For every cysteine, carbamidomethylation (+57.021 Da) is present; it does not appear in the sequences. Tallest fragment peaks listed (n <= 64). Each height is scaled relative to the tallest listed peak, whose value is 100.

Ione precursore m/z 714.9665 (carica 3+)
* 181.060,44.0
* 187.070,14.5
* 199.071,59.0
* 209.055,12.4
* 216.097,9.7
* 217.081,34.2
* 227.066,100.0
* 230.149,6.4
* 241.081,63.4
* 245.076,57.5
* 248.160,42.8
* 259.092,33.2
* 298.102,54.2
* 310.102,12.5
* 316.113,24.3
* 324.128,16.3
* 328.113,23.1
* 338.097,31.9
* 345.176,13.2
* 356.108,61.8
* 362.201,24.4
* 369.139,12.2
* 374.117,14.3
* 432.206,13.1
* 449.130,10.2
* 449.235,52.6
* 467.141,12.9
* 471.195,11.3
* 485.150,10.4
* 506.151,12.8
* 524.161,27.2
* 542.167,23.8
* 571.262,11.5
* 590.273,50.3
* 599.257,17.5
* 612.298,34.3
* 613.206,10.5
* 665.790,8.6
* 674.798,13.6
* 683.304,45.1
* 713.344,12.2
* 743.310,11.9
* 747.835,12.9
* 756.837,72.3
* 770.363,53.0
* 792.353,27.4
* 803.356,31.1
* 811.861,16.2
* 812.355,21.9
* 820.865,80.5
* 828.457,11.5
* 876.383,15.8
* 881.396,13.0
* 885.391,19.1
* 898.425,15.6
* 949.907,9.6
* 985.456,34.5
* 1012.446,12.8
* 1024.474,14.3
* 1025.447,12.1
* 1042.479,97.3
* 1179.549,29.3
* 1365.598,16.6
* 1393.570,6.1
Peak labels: y2 +TK at 248.160, y3 +N at 362.201, y4 +S at 449.235, y5 +Y at 612.298, y6 +T at 713.344, y7 +G at 770.363, y8 +Q at 898.425, y9 +S at 985.456, y10 +G at 1042.479, y11++ +H at 590.273, y13 +GE at 1365.598, y13++ at 683.304, y14++ +F at 756.837, y15++ +A at 792.353, y16++ +G at 820.865, y17++ +E at 885.391, y18++ +E at 949.907, b2 +ED at 245.076, b3 +E at 374.117, y2-H2O at 230.149, y3-NH3 at 345.176, y4-NH3 at 432.206, y8-NH3 at 881.396, y10-H2O at 1024.474, y10-NH3 at 1025.447, y13-NH3++ at 674.798, y14-H2O++ at 747.835, y16-H2O++ at 811.861, y16-NH3++ at 812.355, y17-H2O++ at 876.383, b2-H2O at 227.066, b3-H2O at 356.108, b4-H2O at 485.150, b5-H2O at 542.167, b6-H2O at 613.206, a2 at 217.081, int. EG at 187.070, int. SQ at 216.097, int. EE-H2O at 241.081, int. EE at 259.092, int. EEG-H2O at 298.102, int. EEG at 316.113, int. GEH at 324.128, int. FGEH at 471.195
Match: EDEEGAFGEHGSQGTYSNTK
Chance of being right: 0.99
Other possibilities: -
Modifications: none; Backbone bonds with an ion: 16 of 19; Observed mass: 2141.878 Da; Order not shown by the fragments: E1-D2, G8-E9, T19-K20

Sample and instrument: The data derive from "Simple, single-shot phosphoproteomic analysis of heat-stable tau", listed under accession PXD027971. Organisms in this study: Macaca mulatta and Rattus norvegicus. Proteins were proteolysed with trypsin. The mass spectrometer used for acquisition was Q Exactive.